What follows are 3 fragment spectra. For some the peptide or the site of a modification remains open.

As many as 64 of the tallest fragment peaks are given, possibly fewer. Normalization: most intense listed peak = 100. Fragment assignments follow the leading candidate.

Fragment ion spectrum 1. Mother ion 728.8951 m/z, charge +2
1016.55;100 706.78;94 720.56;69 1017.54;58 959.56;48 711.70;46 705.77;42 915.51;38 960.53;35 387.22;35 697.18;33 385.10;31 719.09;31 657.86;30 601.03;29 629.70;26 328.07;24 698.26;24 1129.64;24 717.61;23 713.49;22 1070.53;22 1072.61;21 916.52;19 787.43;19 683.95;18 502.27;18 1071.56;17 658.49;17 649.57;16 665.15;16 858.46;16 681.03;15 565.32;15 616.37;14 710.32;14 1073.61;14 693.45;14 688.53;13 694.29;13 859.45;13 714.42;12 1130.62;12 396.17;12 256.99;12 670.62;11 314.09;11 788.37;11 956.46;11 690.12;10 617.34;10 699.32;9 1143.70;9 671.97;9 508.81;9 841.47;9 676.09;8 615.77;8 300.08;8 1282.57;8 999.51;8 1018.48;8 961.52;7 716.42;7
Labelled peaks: no assignments
Potential peptides: none found

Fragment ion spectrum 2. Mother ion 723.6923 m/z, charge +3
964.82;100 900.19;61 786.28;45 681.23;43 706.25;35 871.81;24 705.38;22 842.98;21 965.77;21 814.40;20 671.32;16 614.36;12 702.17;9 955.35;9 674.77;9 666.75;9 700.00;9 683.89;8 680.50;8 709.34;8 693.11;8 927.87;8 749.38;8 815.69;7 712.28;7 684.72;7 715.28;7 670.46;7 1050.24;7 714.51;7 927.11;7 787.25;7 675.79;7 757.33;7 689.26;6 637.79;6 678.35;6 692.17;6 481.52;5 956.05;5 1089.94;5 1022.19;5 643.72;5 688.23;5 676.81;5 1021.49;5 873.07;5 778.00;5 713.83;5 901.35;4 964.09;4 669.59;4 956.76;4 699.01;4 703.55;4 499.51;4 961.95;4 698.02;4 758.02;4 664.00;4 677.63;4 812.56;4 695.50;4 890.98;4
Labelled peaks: y16++ at 964.82; y15++ or b16++ at 900.19; y17+++ at 681.23; y7 at 814.40; y5 at 614.36; y12-H2O++ at 683.89; y6-H2O at 709.34; y12++ at 693.11
Potential peptides:
  AGIED(cam)IETLENLSLDQHSK | 20%
  AGIE(cam)DIETLENLSLDQHSK | 15%
  AGIEDIE(cam)TLENLSLDQHSK | 15%
  AGIEDIETLE(cam)NLSLDQHSK | 10%
Positional isomers that this scan does not fully resolve.

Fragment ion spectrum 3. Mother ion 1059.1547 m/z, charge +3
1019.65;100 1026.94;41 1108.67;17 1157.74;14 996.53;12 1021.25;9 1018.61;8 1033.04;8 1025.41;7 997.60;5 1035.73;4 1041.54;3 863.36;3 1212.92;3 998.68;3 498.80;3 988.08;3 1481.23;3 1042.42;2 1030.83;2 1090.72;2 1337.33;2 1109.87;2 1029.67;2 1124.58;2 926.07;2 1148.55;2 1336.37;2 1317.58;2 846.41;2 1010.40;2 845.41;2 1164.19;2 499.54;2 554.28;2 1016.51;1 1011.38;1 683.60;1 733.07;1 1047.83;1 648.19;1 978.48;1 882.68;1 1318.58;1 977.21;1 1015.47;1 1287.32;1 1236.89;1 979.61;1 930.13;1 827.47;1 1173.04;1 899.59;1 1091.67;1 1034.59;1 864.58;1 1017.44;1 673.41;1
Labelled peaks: precursor-H3PO4+++ at 1026.94; y22++ at 1108.67; y9 at 996.53; y21++ at 1025.41; y9 iso1 at 997.60; b22-H3PO4++ at 1041.54; b8 at 863.36; y9++ at 498.80
Potential peptides:
  SQSSDTEQPS(ph)PTSGGGKVAAVQPPEEGPSRK | 90%
  SQSSDTEQPSPTS(ph)GGGKVAAVQPPEEGPSRK | 5%
Positional isomers that this scan does not fully resolve.

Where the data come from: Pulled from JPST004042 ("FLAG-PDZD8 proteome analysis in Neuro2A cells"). Organism: Mus musculus. The protease used was trypsin. Instrument | LTQ Orbitrap. Fragment m/z values are accurate only to about 0.5.